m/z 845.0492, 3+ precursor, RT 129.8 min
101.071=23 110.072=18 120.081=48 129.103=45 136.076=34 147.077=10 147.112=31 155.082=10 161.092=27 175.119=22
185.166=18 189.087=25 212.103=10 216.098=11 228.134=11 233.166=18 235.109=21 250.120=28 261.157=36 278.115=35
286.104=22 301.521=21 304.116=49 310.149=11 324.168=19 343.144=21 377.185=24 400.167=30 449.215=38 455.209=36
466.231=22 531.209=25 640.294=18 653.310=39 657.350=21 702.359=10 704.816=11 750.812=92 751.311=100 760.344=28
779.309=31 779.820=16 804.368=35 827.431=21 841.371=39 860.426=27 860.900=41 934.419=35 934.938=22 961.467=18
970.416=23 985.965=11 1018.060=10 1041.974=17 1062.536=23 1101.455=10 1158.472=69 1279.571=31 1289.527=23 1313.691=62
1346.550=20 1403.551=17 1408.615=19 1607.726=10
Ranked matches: {"TSDFNTFLAQEGC[+57.0215]TTGTHVW[+31.9898]TK": 0.85, "another sequence or form": 0.15}
Modifications: carbamidomethylation on C13 and dioxidation on W20
Calculated mass: 2532.1227 Da
Protein match: Cysteine and histidine-rich domain-containing protein 1 (CHORDC1, Q5ZML4)
Residues: 199-220
Taxon: Gallus gallus
Fragment annotation: y1 = 147.112, y3 = 466.231, y5 = 702.359, y7 = 860.426, y8 = 961.467, y9 = 1062.536, y11 = 1279.571, y11(2+) = 640.294, y12 = 1408.615, y12(2+) = 704.816, y14 = 1607.726, y14(2+) = 804.368, y15(2+) = 860.900, y16(2+) = 934.419, y18(2+) = 1041.974, b2 = 189.087, b3 = 304.116, y1-H2O = 129.103, b3-H2O = 286.104, a2 = 161.092, immonium Q = 101.071, immonium H = 110.072, immonium F = 120.081

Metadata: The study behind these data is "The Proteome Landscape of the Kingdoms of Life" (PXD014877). Experimental condition: organism: Gallus gallus; fraction: high-pH fraction 7. enzyme=trypsin. The fragmentation method was HCD, and the measurements were made on Q Exactive.